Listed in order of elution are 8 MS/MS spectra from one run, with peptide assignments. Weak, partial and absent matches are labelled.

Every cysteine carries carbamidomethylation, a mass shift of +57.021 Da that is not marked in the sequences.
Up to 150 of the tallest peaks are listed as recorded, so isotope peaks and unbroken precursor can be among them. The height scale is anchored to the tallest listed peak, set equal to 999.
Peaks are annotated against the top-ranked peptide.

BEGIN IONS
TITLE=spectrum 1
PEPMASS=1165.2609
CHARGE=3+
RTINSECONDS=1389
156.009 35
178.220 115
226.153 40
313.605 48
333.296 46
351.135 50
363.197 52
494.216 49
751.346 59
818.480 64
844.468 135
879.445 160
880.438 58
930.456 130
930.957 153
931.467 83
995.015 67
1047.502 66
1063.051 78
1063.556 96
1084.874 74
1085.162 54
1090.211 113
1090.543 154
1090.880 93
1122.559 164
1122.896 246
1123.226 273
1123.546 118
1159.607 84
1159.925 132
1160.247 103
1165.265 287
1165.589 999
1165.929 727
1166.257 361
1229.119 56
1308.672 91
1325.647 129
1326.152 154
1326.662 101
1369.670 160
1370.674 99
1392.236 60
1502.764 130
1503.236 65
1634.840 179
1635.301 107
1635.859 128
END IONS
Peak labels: 879.445 (y8), 1369.670 (y12), 930.456 (y16^2+), 1047.502 (y18^2+), 1325.647 (y24^2+), 1634.840 (y30^2+), 1090.211 (y30^3+), 1122.559 (y31^3+), 226.153 (b2), 844.468 (b8), 1063.051 (b20^2+), 1159.607 (prec-NH3^3+), 1165.265 (prec^3+), 930.957 (y16^2+ isotope), 931.467 (y16^2+ 2nd isotope), 1063.556 (b20^2+ isotope), 1090.543 (y30^3+ isotope), 1090.880 (y30^3+ 2nd isotope), 1122.896 (y31^3+ isotope), 1123.226 (y31^3+ 2nd isotope), 1326.152 (y24^2+ isotope), 1326.662 (y24^2+ 2nd isotope), 1370.674 (y12 isotope)
Best candidate: KPPPAPQQPPPPPAPHPQQHPQQHPQNQAHGK - uncertain

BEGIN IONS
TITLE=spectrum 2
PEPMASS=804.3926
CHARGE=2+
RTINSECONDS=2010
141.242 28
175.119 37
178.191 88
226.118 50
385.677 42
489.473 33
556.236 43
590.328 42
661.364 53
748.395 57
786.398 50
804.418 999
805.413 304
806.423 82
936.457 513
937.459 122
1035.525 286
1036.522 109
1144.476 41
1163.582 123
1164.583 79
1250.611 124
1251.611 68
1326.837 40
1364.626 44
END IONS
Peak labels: 175.119 (y1), 590.328 (y5), 661.364 (y6), 748.395 (y7), 936.457 (y9), 1035.525 (y10), 1163.582 (y11), 1250.611 (y12), 226.118 (b3-H2O), 556.236 (b6-NH3), 937.459 (y9 isotope), 1036.522 (y10 isotope), 1164.583 (y11 isotope), 1251.611 (y12 isotope)
Best candidate: ATANSQVMGSANSTLR - secure
Chemical formula: C63H110N22O25S
Theoretical neutral mass: 1606.7733 Da
Mass error: -1.7 ppm
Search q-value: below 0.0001

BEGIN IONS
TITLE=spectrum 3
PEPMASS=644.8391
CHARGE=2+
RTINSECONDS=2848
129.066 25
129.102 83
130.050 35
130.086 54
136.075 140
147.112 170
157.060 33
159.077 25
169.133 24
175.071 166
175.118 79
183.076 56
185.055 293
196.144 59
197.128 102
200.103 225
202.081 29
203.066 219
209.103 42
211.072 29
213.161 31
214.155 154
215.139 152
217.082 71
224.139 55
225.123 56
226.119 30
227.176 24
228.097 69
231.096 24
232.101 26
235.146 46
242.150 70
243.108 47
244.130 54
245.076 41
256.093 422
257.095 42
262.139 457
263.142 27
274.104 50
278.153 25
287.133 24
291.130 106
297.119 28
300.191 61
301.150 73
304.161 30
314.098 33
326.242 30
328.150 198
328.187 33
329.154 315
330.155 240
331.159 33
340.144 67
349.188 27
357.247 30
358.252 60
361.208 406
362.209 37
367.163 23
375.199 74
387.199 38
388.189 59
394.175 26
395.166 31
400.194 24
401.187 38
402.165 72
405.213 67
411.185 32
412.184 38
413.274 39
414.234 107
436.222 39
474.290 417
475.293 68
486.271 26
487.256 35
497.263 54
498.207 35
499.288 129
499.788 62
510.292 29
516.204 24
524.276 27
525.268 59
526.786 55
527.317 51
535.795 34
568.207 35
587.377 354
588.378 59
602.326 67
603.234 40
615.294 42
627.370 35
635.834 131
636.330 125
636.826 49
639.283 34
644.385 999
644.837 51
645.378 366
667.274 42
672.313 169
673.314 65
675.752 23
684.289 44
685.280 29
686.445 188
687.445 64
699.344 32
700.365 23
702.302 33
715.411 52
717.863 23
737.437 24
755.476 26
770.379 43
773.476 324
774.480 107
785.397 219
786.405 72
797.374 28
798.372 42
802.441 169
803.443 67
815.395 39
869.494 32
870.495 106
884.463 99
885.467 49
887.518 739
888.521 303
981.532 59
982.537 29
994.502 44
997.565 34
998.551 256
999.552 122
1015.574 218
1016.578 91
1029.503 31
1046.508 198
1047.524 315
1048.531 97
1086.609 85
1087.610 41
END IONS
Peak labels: 147.112 (y1), 262.139 (y2), 361.208 (y3), 474.290 (y4), 587.377 (y5), 686.445 (y6), 773.476 (y7), 887.518 (y8), 1015.574 (y9), 1086.609 (y10), 203.066 (b2), 274.104 (b3), 402.165 (b4), 516.204 (b5), 603.234 (b6), 702.302 (b7), 815.395 (b8), 129.102 (y1-H2O), 130.086 (y1-NH3), 244.130 (y2-H2O), 870.495 (y8-NH3), 997.565 (y9-H2O), 998.551 (y9-NH3), 499.288 (y9-H2O^2+), 185.055 (b2-H2O), 256.093 (b3-H2O), 684.289 (b7-H2O), 685.280 (b7-NH3), 797.374 (b8-H2O), 798.372 (b8-NH3), 175.071 (a2), 635.834 (prec-H2O^2+), 644.837 (prec^2+), 159.077 (internal SA), 200.103 (internal AQ), 202.081 (internal NS), 213.161 (internal VI), 227.176 (internal II), 243.108 (internal QN), 287.133 (internal SAQ), 300.191 (internal SVI), 301.150 (internal NSV), 326.242 (internal VII), 328.187 (internal IVD), 413.274 (internal SVII), 414.234 (internal NSVI), 257.095 (b3-H2O isotope), 263.142 (y2 isotope), 362.209 (y3 isotope), 475.293 (y4 isotope), 499.788 (y9-H2O^2+ isotope), 588.378 (y5 isotope), 636.330 (prec-H2O^2+ isotope), 687.445 (y6 isotope), 774.480 (y7 isotope), 888.521 (y8 isotope), 999.552 (y9-NH3 isotope), 1016.578 (y9 isotope), 1087.610 (y10 isotope)
Best candidate: DSAQNSVIIVDK - secure
Chemical formula: C54H93N15O21
Theoretical neutral mass: 1287.6670 Da
Mass error: -2.6 ppm
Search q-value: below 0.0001

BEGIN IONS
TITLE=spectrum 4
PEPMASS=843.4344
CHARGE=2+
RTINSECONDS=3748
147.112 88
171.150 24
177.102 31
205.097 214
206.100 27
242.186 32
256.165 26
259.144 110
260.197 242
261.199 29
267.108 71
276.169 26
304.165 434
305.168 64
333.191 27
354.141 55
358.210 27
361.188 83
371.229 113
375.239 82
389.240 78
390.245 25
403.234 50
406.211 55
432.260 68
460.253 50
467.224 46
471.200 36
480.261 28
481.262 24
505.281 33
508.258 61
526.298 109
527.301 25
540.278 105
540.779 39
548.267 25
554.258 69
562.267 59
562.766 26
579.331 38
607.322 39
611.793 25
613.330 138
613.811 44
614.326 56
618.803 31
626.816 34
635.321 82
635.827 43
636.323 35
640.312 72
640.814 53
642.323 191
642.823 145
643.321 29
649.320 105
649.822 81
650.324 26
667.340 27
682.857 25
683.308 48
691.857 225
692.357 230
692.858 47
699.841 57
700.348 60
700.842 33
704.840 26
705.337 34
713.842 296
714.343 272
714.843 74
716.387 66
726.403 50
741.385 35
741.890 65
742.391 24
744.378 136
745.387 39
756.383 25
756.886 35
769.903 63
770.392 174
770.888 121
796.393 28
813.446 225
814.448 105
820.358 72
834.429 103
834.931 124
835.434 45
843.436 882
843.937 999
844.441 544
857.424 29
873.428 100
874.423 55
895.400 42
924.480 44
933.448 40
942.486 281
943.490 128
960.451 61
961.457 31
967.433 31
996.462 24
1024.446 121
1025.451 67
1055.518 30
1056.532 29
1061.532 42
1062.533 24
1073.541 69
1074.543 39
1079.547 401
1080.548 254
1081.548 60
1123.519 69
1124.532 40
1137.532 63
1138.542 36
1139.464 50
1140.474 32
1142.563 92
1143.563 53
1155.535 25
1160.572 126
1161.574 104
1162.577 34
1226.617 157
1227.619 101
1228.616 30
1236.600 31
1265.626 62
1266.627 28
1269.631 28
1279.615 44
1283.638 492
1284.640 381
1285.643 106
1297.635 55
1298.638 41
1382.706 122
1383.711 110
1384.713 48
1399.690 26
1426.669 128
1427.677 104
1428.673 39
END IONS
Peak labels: 147.112 (y1), 260.197 (y2), 389.240 (y3), 526.298 (y4), 613.330 (y5), 813.446 (y7), 942.486 (y8), 1079.547 (y9), 540.278 (y9^2+), 1226.617 (y10), 613.811 (y10^2+), 1283.638 (y11), 642.323 (y11^2+), 1382.706 (y12), 691.857 (y12^2+), 741.385 (y13^2+), 769.903 (y14^2+), 205.097 (b2), 304.165 (b3), 403.234 (b4), 460.253 (b5), 607.322 (b6), 744.378 (b7), 873.428 (b8), 960.451 (b9), 1073.541 (b10), 1160.572 (b11), 1297.635 (b12), 649.320 (b12^2+), 1426.669 (b13), 713.842 (b13^2+), 242.186 (y2-H2O), 371.229 (y3-H2O), 924.480 (y8-H2O), 1061.532 (y9-H2O), 1265.626 (y11-H2O), 682.857 (y12-H2O^2+), 1142.563 (b11-H2O), 1279.615 (b12-H2O), 640.312 (b12-H2O^2+), 704.840 (b13-H2O^2+), 177.102 (a2), 276.169 (a3), 375.239 (a4), 432.260 (a5), 579.331 (a6), 716.387 (a7), 1269.631 (a12), 834.429 (prec-H2O^2+), 843.436 (prec^2+), 256.165 (internal GVV), 267.108 (internal HE), 354.141 (internal HES), 467.224 (internal HESL), 471.200 (internal GFHE), 206.100 (b2 isotope), 261.199 (y2 isotope), 305.168 (b3 isotope), 390.245 (y3 isotope), 527.301 (y4 isotope), 540.779 (y9^2+ isotope), 640.814 (b12-H2O^2+ isotope), 642.823 (y11^2+ isotope), 643.321 (y11^2+ 2nd isotope), 649.822 (b12^2+ isotope), 650.324 (b12^2+ 2nd isotope), 692.357 (y12^2+ isotope), 692.858 (y12^2+ 2nd isotope), 705.337 (b13-H2O^2+ isotope), 714.343 (b13^2+ isotope), 714.843 (b13^2+ 2nd isotope), 745.387 (b7 isotope), 814.448 (y7 isotope), 834.931 (prec-H2O^2+ isotope), 835.434 (prec-H2O^2+ 2nd isotope), 843.937 (prec^2+ isotope), 844.441 (prec^2+ 2nd isotope), 874.423 (b8 isotope), 943.490 (y8 isotope), 961.457 (b9 isotope), 1062.533 (y9-H2O isotope), 1074.543 (b10 isotope), 1080.548 (y9 isotope), 1081.548 (y9 2nd isotope), 1143.563 (b11-H2O isotope), 1161.574 (b11 isotope), 1162.577 (b11 2nd isotope), 1227.619 (y10 isotope), 1228.616 (y10 2nd isotope), 1266.627 (y11-H2O isotope), 1284.640 (y11 isotope), 1285.643 (y11 2nd isotope), 1298.638 (b12 isotope), 1383.711 (y12 isotope), 1384.713 (y12 2nd isotope), 1427.677 (b13 isotope), 1428.673 (b13 2nd isotope)
Best candidate: FGVVGFHESLSHELK - secure
Chemical formula: C78H116N20O22
Theoretical neutral mass: 1684.8573 Da
Mass error: -1.8 ppm
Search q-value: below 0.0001

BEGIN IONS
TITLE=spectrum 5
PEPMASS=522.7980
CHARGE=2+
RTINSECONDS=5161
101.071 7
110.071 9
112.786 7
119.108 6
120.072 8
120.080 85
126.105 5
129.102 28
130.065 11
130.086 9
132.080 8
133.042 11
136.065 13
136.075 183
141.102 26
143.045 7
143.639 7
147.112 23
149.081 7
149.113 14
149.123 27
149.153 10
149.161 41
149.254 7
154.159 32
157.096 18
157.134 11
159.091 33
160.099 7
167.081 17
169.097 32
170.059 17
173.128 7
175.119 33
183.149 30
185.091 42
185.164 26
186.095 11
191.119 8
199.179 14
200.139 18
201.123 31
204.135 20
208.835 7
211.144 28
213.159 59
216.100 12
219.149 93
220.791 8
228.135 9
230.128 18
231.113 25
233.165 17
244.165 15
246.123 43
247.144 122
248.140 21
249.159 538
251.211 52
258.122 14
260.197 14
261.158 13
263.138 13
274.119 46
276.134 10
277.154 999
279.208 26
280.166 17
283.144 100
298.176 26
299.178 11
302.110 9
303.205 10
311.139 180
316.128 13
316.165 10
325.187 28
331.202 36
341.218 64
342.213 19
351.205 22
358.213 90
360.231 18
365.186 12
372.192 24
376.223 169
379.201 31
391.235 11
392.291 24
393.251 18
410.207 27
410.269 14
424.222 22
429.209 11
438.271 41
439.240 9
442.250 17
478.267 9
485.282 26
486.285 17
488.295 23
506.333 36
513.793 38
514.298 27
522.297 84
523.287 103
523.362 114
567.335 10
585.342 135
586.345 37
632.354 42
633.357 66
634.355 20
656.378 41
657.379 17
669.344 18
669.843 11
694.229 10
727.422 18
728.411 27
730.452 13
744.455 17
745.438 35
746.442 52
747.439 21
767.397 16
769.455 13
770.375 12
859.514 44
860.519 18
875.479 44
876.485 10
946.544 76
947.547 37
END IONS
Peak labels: 147.112 (y1), 260.197 (y2), 391.235 (y3), 488.295 (y4), 585.342 (y5), 656.378 (y6), 769.455 (y7), 276.134 (b2), 129.102 (y1-H2O), 130.086 (y1-NH3), 258.122 (b2-H2O), 372.192 (b3-NH3), 442.250 (b4-H2O), 767.397 (b7-H2O), 101.071 (a1), 248.140 (a2), 513.793 (prec-H2O^2+), 120.080 (imm F), 514.298 (prec-H2O^2+ isotope), 586.345 (y5 isotope), 657.379 (y6 isotope)
Best candidate: QFLAPPMLK - probable
Chemical formula: C50H81N11O11S
Theoretical neutral mass: 1043.5838 Da
Mass error: -2.2 ppm
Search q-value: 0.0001

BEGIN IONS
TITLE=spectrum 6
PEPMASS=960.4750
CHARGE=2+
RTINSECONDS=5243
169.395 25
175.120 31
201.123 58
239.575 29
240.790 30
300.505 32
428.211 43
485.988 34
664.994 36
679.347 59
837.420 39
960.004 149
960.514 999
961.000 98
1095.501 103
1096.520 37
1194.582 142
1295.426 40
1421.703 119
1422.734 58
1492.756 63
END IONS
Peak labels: 175.120 (y1), 679.347 (y5), 1095.501 (y9), 1194.582 (y10), 1421.703 (y13), 1492.756 (y14), 428.211 (b4), 837.420 (y16-H2O^2+), 201.123 (a2)
Best candidate: DIQAAGGIVTAEDLNNYR - probable
Chemical formula: C81H130N24O30
Theoretical neutral mass: 1918.9385 Da
Mass error: -1.6 ppm
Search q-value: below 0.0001

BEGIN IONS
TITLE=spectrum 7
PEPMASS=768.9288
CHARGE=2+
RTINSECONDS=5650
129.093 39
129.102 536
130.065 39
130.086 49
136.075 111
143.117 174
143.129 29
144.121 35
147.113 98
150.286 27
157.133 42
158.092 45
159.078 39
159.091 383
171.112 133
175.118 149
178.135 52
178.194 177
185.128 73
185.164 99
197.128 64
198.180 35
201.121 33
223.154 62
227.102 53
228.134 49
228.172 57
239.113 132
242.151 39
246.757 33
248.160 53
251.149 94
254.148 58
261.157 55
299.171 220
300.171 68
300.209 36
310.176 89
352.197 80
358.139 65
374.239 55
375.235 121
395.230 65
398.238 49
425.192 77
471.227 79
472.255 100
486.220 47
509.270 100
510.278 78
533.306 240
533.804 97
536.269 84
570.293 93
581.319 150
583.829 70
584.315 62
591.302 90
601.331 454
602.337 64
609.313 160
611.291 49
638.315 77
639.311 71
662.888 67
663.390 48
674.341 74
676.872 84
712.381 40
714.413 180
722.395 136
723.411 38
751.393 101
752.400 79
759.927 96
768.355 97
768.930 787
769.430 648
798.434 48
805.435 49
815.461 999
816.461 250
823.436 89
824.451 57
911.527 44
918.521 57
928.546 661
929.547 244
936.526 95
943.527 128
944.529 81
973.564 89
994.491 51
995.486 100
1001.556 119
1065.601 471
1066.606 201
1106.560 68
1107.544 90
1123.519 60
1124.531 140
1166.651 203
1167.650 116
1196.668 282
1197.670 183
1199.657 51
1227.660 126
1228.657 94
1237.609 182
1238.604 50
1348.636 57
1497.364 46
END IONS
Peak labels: 175.118 (y1), 375.235 (y3), 601.331 (y5), 714.413 (y6), 815.461 (y7), 928.546 (y8), 1065.601 (y9), 533.306 (y9^2+), 1166.651 (y10), 583.829 (y10^2+), 676.872 (y11^2+), 712.381 (y12^2+), 185.128 (b2), 472.255 (b4), 609.313 (b5), 722.395 (b6), 936.526 (b8), 158.092 (y1-NH3), 798.434 (y7-NH3), 591.302 (b5-H2O), 805.435 (b7-H2O), 918.521 (b8-H2O), 157.133 (a2), 581.319 (a5), 759.927 (prec-H2O^2+), 768.930 (prec^2+), 201.121 (internal SL), 223.154 (internal HI-CO), 227.102 (internal PE), 239.113 (internal TH), 251.149 (internal HI), 352.197 (internal THI), 425.192 (internal WTH), 159.091 (imm W), 533.804 (y9^2+ isotope), 602.337 (y5 isotope), 769.430 (prec^2+ isotope), 816.461 (y7 isotope), 929.547 (y8 isotope), 1066.606 (y9 isotope), 1167.650 (y10 isotope)
Best candidate: IAWTHITIPESLR - secure
Chemical formula: C71H113N19O19
Theoretical neutral mass: 1535.8460 Da
Mass error: -1.9 ppm
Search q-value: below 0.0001
Further peaks fit a co-eluting peptide: AVQLENELENFTK [z=2] - 147.113 (y1), 171.112 (b2), 248.160 (y2), 299.171 (b3), 395.230 (y3), 509.270 (y4), 638.315 (y5), 751.393 (y6), 1123.519 (y9)

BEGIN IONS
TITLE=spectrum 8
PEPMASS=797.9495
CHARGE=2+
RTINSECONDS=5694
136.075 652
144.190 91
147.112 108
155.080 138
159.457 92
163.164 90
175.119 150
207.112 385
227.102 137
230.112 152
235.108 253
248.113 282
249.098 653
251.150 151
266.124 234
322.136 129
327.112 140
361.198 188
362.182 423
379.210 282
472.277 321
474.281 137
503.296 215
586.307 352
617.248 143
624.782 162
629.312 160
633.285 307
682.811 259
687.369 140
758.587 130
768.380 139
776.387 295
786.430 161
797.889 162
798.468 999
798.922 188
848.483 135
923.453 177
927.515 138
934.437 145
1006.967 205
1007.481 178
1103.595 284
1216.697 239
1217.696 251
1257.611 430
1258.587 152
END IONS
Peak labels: 147.112 (y1), 472.277 (y4), 586.307 (y5), 786.430 (y7), 1103.595 (y10), 1216.697 (y11), 266.124 (b2), 379.210 (b3), 248.113 (b2-H2O), 249.098 (b2-NH3), 361.198 (b3-H2O), 362.182 (b3-NH3), 474.281 (b4-H2O), 1217.696 (y11 isotope)
Best candidate: QHIIFGISLNPEVK - probable
Chemical formula: C74H119N19O20
Theoretical neutral mass: 1593.8879 Da
Mass error: -2.1 ppm
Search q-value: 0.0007

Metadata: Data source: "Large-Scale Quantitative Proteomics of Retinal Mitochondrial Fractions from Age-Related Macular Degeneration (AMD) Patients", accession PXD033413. Taxon: Homo sapiens. Conditions of this sample: material: retinal pigment epithelium, organelle-enriched fraction; clinical group: early AMD (Minnesota Grading System stage 2). The protease used was trypsin. Measurements were performed with Orbitrap Fusion Lumos as the instrument.